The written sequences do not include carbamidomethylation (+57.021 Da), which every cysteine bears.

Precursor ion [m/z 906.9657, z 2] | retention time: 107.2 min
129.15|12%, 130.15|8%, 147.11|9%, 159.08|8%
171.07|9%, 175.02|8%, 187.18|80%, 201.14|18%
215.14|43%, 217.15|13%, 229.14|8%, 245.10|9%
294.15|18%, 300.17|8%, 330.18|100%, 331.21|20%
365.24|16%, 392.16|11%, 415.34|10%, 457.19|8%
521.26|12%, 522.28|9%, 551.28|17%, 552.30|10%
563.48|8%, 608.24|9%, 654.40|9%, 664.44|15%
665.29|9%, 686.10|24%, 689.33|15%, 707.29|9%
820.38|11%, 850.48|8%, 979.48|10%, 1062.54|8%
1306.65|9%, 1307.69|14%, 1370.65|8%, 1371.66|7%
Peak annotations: y1-H2O (129.15) | y1 (147.11) | immonium W (159.08) | a2 (187.18) | b2 (215.14) | y2 (294.15) | b3 (330.18) | y3 (365.24) | a4 (415.34) | y4 (551.28) | y5 (664.44) | y11++ (686.10) | y7 (850.48) | y8 (979.48) | y11 (1370.65) | y11 isotope (1371.66)
Likeliest peptide: TLDLPFM[Oxidation]ESVIWAFK
Posterior probability: 99%
Calculated mass: 1811.9168 Da
Mass error: +0.0 ppm
Share of listed intensity explained: 60%
Backbone bonds with an ion: 10 of 14
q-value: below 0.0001
Organism: Mycolicibacterium smegmatis
Order taken from the database: T1-L2, P5-M7, S9-V10

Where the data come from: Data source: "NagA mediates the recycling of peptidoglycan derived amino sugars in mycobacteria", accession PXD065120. The sample comes from Mycolicibacterium smegmatis. The sample: material: whole cells; medium: Middlebrook 7H9; time: mid-exponential phase (OD600 0.8); genotype: nagA deletion mutant. The digestion used trypsin. Acquisition was done on Orbitrap Fusion. Fragment tolerance: 0.5 m/z.